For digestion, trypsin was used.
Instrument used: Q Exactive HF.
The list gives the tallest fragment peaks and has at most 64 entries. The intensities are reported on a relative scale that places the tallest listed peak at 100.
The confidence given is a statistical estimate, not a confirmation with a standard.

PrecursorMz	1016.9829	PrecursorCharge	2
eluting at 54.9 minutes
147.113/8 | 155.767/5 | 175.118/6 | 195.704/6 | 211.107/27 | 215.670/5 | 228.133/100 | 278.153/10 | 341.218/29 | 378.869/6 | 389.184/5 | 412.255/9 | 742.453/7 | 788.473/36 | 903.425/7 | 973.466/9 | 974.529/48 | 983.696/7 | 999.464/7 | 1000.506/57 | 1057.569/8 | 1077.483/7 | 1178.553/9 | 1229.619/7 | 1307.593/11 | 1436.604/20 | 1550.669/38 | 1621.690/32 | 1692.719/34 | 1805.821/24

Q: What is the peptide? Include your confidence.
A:
  VQIAANEETQEREEQMK (near certain, 99%)

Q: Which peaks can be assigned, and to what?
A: 147.113: y1; 211.107: b2-NH3; 228.133: b2; 278.153: y2; 341.218: b3; 389.184: y3-NH3; 412.255: b4; 903.425: y15++; 1077.483: y8; 1178.553: y9; 1307.593: y10; 1436.604: y11; 1550.669: y12; 1621.690: y13; 1692.719: y14; 1805.821: y15

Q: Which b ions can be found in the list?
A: b2, b3 and b4.